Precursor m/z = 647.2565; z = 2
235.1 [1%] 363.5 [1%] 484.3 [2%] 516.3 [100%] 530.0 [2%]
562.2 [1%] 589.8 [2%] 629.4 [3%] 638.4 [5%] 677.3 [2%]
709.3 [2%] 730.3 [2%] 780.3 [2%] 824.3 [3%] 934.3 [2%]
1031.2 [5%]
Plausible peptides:
1) DFPGM(ox)C(mmts)FASTR | 99%
Modified residues: oxidation on M5 and methylthio (MMTS) blocking on C6
Elemental formula: C54H80N14O17S3
Theoretical neutral mass: 1292.4988 Da
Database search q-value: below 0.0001
Source protein: Single domain-containing protein (BEMITA_LOCUS2904, A0A9P0F0C3)
Residues: 51-61
Precursor neutral mass: 1292.498 Da
Fragment assignments: 516.3 (y9^2+), 638.4 (p-H2O^2+), 1031.2 (y9)

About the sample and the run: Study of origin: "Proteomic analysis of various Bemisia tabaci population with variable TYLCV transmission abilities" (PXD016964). Organism: Bemisia tabaci. Enzyme used for proteolysis: trypsin. Measurements were performed with LTQ Orbitrap Velos as the instrument. MS2 resolution: low (0.5 m/z tolerance).